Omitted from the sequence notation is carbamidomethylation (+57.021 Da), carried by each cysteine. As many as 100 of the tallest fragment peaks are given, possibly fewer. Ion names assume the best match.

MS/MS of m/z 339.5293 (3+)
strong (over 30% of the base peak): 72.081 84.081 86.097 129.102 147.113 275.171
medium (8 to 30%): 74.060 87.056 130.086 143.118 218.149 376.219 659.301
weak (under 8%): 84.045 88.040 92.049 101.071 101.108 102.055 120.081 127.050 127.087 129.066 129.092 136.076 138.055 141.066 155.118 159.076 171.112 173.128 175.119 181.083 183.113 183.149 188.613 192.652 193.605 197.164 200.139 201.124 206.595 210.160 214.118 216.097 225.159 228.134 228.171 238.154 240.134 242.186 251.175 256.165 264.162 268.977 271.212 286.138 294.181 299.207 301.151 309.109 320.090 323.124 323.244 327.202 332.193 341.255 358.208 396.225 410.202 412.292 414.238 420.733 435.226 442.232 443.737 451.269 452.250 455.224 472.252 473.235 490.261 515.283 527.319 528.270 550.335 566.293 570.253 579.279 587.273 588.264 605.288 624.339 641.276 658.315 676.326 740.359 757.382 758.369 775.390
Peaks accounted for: 147.113 = y1 +K; 74.060 = y1^2; 218.149 = y2 +A; 275.171 = y3 +G; 376.219 = y4 +T; 188.613 = y4^2; 490.261 = y5 +N; 605.288 = y6 +D; 676.326 = y7 +A; 775.390 = y8 +V; 452.250 = y9^2 +K; 242.186 = b2 +LK; 341.255 = b3 +V; 412.292 = b4 +A; 527.319 = b5 +D; 264.162 = b5^2; 129.102 = y1-18; 130.086 = y1-17; 200.139 = y2-18; 201.124 = y2-17; 358.208 = y4-18; 472.252 = y5-18; 473.235 = y5-17; 587.273 = y6-18; 588.264 = y6-17; 658.315 = y7-18; 659.301 = y7-17; 757.382 = y8-18; 758.369 = y8-17; 443.737 = y9-17^2; 225.159 = b2-17; 323.244 = b3-18; 624.339 = b6-17; 101.071 = internal-GA-28; 129.066 = internal-GA; 141.066 = internal-TG-18; 143.118 = internal-VA-28; 159.076 = internal-TG; 171.112 = internal-VA; 216.097 = internal-NT; 228.171 = internal-KV; 286.138 = internal-VAD; 299.207 = internal-KVA; 72.081 = imm. V; 84.081 = imm. K-17; 86.097 = imm. L/I; 87.056 = imm. N; 88.040 = imm. D; 101.108 = imm. K
Candidates, best first: {"LKVADNTGAK": "99%"}
PTMs: none; Elemental formula: C43H77N13O15; Monoisotopic mass: 1015.5662 Da; Mass error: -0.1 ppm; Matched intensity: 82%; Precursor neutral mass: 1015.566 Da; Order not shown by the fragments: none

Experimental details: Conditions of this sample: organism: bacterioplankton community (unclassified bacteria); material: seawater, 0.2-3 µm filter fraction (free-living bacteria); setting: coastal North Sea, 1 m depth, spring phytoplankton bloom; time: sampling day 7; time of day: 9 pm (late); fraction: gel slice 19. Proteolytic enzyme: trypsin. Fragment spectra were generated by HCD and measured on Q Exactive.